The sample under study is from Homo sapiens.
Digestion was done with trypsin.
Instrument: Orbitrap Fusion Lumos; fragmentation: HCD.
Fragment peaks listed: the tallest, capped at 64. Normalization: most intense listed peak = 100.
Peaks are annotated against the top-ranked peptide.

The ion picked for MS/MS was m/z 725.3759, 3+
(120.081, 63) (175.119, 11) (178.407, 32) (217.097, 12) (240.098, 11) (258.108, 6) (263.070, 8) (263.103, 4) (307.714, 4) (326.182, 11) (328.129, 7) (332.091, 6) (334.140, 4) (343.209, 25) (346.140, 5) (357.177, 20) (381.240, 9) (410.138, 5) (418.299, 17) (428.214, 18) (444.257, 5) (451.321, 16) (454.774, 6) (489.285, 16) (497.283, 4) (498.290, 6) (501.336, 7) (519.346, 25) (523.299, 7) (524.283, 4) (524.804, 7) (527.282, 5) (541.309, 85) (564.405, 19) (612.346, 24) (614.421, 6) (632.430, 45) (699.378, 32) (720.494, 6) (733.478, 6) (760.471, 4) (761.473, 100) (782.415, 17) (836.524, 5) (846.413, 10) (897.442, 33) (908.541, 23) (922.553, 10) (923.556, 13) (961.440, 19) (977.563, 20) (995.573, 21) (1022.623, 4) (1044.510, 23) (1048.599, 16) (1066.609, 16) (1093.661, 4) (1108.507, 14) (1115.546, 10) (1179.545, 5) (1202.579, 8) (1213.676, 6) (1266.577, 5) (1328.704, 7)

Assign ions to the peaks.
175.119 is y1; 343.209 is y3; 444.257 is y4; 541.309 is y5; 612.346 is y6; 699.378 is y7; 846.413 is y8; 961.440 is y9; 1108.507 is y10; 1179.545 is y11; 1266.577 is y12; 418.299 is b1; 519.346 is b2; 632.430 is b3; 761.473 is b4; 908.541 is b5; 995.573 is b6; 1066.609 is b7; 1213.676 is b8; 1328.704 is b9; 326.182 is y3-NH3; 523.299 is y5-H2O; 524.283 is y5-NH3; 782.415 is y8-CH4SO; 897.442 is y9-CH4SO; 1044.510 is y10-CH4SO; 1115.546 is y11-CH4SO; 1202.579 is y12-CH4SO; 501.336 is b2-H2O; 614.421 is b3-H2O; 977.563 is b6-H2O; 1048.599 is b7-H2O; 733.478 is a4; 263.070 is internal DM[Oxidation]; 263.103 is internal FD; 334.140 is internal AFD; 357.177 is internal SAPT; 410.138 is internal FDM[Oxidation]; 120.081 is imm(F)

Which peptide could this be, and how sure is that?
[TMTpro]-LTLEFSAFDM[Oxidation]SAPTPAR, probability 99%

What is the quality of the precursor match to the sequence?
The error is +0.4 ppm, given a calculated m/z of 725.3756.